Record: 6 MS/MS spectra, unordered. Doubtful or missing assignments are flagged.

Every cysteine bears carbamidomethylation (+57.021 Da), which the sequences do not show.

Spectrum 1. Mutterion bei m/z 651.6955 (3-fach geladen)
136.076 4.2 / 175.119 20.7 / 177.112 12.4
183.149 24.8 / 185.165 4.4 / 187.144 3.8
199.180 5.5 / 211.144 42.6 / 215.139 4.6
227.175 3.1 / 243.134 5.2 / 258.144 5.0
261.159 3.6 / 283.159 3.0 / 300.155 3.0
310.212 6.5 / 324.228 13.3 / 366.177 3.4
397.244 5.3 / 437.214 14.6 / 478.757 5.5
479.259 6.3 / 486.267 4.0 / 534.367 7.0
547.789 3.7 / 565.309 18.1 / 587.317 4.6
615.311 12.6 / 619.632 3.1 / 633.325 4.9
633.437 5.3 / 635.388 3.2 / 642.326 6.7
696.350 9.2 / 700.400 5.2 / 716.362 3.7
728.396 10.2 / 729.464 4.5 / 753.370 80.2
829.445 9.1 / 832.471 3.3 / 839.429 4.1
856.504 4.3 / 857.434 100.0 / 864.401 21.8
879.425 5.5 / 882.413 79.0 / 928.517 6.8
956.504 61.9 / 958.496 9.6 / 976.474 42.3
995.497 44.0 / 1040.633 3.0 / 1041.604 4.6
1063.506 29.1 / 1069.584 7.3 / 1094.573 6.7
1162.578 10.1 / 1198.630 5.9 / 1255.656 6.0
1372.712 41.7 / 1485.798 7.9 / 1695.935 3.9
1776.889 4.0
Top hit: no peptide assigned

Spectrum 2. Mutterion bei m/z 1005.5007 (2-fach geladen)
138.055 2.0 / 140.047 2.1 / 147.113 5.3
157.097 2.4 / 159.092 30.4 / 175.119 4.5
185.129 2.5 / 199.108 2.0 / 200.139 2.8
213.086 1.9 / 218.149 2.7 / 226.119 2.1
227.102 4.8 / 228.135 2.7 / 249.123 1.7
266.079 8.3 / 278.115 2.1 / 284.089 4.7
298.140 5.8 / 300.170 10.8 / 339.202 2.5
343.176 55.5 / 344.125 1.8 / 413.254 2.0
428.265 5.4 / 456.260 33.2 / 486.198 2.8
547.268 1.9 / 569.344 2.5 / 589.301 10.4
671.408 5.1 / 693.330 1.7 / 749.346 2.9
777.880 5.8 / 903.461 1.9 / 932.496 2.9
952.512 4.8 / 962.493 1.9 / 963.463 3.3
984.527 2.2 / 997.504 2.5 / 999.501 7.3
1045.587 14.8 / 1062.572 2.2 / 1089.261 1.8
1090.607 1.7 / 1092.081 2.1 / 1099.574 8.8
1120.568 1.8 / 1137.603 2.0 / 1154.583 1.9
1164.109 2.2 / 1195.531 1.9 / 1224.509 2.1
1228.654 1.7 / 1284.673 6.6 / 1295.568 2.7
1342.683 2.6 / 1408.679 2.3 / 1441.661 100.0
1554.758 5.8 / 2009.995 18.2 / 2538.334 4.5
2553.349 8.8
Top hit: [Carbamyl]-LWILPETDHLMAAEEAK (90%)
Labelled peaks: 147.113 = y1 | 157.097 = b1 | 159.092 = imm(W) | 199.108 = internal-PE-28 | 200.139 = y2-18 | 218.149 = y2 | 227.102 = internal-PE | 300.170 = internal-WI | 343.176 = b2 | 413.254 = internal-WIL | 428.265 = a3 | 456.260 = b3 | 547.268 = y5 | 569.344 = b4 | 749.346 = y7 | 777.880 = y14^2 | 999.501 = y9 | 1441.661 = y13 | 1554.758 = y14 | 2009.995 = precursor

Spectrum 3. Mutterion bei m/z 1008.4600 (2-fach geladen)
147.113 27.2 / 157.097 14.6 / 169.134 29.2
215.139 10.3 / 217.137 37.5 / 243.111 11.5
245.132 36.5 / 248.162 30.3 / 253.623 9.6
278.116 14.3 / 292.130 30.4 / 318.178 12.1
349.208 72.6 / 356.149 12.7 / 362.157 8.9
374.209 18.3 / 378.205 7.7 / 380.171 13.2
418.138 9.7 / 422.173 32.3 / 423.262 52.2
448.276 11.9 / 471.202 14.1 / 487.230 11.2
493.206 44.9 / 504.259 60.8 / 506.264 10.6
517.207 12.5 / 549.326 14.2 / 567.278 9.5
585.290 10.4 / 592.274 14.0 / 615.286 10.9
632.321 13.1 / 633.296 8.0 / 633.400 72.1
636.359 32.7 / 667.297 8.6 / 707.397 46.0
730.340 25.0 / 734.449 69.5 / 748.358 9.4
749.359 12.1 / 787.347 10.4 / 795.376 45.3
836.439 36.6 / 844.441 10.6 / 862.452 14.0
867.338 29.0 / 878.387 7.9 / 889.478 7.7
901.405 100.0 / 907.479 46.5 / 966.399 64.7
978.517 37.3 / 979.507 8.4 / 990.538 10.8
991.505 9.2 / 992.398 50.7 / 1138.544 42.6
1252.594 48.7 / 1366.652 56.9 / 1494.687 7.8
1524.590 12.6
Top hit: LMYNQNNCAAEASTVTTK (99%)
Labelled peaks: 147.113 = y1 | 217.137 = a2 | 245.132 = b2 | 248.162 = y2 | 349.208 = y3 | 448.276 = y4 | 549.326 = y5 | 636.359 = y6 | 707.397 = y7 | 836.439 = y8 | 878.387 = b7 | 889.478 = y9-18 | 907.479 = y9 | 978.517 = y10 | 1138.544 = y11 | 1252.594 = y12 | 1494.687 = y14

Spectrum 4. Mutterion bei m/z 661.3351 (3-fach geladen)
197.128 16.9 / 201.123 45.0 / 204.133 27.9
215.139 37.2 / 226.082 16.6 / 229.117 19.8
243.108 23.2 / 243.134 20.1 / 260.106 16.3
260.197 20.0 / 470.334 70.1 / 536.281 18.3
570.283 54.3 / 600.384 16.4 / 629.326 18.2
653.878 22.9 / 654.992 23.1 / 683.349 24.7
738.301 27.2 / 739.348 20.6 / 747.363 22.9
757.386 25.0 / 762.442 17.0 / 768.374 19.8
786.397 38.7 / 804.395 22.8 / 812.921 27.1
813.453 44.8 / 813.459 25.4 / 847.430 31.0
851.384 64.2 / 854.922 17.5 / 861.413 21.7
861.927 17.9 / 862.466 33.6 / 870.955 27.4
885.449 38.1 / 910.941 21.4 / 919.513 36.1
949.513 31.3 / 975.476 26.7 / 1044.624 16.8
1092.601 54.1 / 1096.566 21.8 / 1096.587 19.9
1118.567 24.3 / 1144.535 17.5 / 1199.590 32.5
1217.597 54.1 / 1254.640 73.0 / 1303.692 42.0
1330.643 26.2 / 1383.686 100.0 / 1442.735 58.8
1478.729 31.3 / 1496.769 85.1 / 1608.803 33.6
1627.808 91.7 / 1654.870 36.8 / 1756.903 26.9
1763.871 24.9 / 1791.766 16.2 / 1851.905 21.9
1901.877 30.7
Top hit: KENEELVHDVHFWIGK as its M+2 isotope (25%)
Labelled peaks: 204.133 = y2 | 654.992 = precursor-17^3 | 739.348 = b12^2 | 861.927 = y14^2 | 1330.643 = b11 | 1608.803 = y13 | 1851.905 = y15

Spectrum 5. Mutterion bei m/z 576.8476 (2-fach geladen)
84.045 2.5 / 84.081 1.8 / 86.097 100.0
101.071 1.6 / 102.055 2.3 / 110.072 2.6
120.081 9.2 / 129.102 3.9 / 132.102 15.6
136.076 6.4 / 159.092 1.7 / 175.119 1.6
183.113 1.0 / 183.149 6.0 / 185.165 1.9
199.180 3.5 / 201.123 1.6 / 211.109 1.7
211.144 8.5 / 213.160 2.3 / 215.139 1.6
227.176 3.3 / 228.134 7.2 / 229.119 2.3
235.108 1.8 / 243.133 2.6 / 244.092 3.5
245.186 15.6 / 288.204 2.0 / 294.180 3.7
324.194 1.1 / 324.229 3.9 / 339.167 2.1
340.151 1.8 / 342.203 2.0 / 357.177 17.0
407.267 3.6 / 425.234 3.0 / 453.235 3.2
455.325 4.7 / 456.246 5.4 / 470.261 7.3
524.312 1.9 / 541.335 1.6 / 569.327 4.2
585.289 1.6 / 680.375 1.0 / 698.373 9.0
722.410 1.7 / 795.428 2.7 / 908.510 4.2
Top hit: LNELVEPLLI (99%)
Labelled peaks: 84.045 = imm(E-18) | 86.097 = imm(L/I) | 102.055 = imm(E) | 132.102 = y1 | 183.149 = internal-PL-28 | 185.165 = internal-LV-28 | 201.123 = internal-VE-28 | 211.109 = b2-17 | 211.144 = internal-PL | 213.160 = internal-LV | 215.139 = internal-EL-28 | 227.176 = y2-18 | 228.134 = b2 | 229.119 = internal-VE | 243.133 = internal-EL | 244.092 = internal-NE | 245.186 = y2 | 324.194 = internal-ELV-18 | 324.229 = internal-PLL | 339.167 = b3-18 | 340.151 = b3-17 | 342.203 = internal-ELV | 357.177 = b3 | 453.235 = b4-17 | 455.325 = y4 | 456.246 = internal-NELV | 470.261 = b4 | 541.335 = a5 | 569.327 = b5 | 698.373 = b6 | 795.428 = b7 | 908.510 = b8

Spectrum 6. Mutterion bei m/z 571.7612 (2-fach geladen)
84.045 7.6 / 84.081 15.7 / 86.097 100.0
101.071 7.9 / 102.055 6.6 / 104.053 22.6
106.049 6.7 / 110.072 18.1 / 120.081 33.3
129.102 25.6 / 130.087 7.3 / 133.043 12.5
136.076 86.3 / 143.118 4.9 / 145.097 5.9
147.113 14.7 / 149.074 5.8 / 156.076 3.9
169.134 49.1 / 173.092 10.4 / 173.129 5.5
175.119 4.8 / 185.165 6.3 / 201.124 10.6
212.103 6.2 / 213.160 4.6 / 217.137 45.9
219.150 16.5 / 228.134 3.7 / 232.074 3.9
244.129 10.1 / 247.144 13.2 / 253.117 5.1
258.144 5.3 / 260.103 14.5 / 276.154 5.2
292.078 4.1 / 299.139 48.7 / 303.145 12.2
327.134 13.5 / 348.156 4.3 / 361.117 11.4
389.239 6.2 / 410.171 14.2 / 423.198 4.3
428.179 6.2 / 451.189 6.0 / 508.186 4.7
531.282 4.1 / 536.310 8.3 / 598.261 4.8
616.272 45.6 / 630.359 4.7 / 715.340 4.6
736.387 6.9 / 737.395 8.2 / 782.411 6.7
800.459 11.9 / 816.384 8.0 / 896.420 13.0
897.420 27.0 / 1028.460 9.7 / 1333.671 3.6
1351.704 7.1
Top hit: YYTVPTDHF (70%)
Labelled peaks: 110.072 = imm(H) | 120.081 = imm(F) | 136.076 = imm(Y) | 299.139 = a2 | 303.145 = y2 | 327.134 = b2 | 410.171 = b3-18 | 428.179 = b3 | 451.189 = internal-PTDH | 598.261 = y5-18 | 616.272 = y5 | 715.340 = y6 | 816.384 = y7

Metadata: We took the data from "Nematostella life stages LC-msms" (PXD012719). The sample material stems from Nematostella vectensis. Digested with trypsin. Spectrometer: Q Exactive. The software merged each recognised isotope cluster into one peak at charge 1.